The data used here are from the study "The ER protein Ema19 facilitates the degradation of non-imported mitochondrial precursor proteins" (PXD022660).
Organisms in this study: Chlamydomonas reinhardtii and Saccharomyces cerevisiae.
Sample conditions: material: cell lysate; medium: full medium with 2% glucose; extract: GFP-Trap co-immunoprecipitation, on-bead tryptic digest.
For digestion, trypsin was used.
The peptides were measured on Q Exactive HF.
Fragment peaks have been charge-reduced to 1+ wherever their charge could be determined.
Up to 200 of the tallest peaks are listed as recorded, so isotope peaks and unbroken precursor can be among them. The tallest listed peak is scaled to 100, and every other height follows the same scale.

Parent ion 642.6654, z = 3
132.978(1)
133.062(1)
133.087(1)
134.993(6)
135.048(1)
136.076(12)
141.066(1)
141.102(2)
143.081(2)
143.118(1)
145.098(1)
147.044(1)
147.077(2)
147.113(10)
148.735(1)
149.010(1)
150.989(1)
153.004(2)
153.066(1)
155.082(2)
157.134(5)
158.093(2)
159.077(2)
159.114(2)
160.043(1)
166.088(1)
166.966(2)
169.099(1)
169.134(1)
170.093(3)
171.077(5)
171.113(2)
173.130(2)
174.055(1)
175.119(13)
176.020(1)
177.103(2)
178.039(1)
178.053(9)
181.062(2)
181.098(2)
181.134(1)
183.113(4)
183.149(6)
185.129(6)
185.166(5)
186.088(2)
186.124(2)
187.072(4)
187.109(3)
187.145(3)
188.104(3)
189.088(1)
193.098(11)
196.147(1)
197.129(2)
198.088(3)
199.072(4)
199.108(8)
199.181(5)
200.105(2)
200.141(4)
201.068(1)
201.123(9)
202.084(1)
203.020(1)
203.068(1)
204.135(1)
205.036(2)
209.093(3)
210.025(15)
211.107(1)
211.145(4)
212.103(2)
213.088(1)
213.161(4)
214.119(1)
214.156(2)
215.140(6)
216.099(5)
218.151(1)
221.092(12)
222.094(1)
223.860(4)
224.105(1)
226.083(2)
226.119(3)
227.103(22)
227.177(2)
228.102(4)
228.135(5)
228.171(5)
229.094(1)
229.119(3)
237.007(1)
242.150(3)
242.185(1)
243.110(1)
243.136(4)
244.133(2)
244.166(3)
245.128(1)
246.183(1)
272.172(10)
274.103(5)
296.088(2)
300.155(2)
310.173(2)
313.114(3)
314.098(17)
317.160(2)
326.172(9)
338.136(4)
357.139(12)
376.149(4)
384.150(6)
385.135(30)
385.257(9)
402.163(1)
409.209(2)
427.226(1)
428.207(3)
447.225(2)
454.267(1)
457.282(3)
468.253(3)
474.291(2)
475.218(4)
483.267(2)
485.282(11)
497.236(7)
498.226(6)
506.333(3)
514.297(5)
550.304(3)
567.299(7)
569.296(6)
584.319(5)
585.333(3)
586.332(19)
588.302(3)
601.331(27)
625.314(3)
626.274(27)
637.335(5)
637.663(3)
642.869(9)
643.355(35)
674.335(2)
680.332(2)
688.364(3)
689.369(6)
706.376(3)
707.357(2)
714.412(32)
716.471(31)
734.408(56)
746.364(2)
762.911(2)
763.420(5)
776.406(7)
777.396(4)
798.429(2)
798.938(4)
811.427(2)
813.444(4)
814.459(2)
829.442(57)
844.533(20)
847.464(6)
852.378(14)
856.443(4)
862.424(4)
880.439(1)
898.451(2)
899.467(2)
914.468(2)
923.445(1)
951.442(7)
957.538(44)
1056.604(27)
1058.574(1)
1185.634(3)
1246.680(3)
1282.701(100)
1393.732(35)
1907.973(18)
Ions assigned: 175.12 is y1 +R, 272.17 is y2 +P, 385.26 is y3 +L, 514.30 is y4 +E, 601.33 is y5 +S, 714.41 is y6 +L, 829.44 is y7 +D, 957.54 is y8 +K, 1056.60 is y9 +V, 1282.70 is y11 +PE, 706.38 is y12^2 +E, 762.91 is y13^2 +L, 798.43 is y14^2 +A, 899.47 is y16^2 +SD, 216.10 is b2 +QS, 402.16 is b4 +DA, 158.09 is y1-17, 811.43 is y7-18, 584.32 is y10-18^2, 1393.73 is y12-18, 198.09 is b2-18, 199.07 is b2-17, 313.11 is b3-18, 314.10 is b3-17, 384.15 is b4-18, 385.14 is b4-17, 497.24 is b5-18, 498.23 is b5-17, 626.27 is b6-18, 852.38 is b8-18, 951.44 is b9-18, 188.10 is a2, 157.13 is int. AL-28, 159.08 is int. DA-28, 173.13 is int. LS-28, 183.11 is int. LS-18, 183.15 is int. LP-28, 185.13 is int. AL, 187.07 is int. DA, 199.11 is int. EP-28, 201.12 is int. LS, 203.07 is int. SD, 209.09 is int. EP-18, 211.11 is int. EV-18, 211.15 is int. LP, 215.14 is int. LE-28, 227.10 is int. EP, 228.17 is int. VK, 229.12 is int. EV, 243.14 is int. LE, 274.10 is int. SDA, 300.16 is int. DAL, 326.17 is int. PEV, 454.27 is int. PEVK, 569.30 is int. PEVKD
Peptide call: QSDALEPEVKDLSELPR, 99%
Mods: none | Molecular formula: C82H136N22O31 | Calculated mass: 1924.9742 Da | Explained intensity: 53% | Bonds covered: 15 of 16 | Source protein: Shuttling pre-60S factor ECM1 (ECM1, P39715)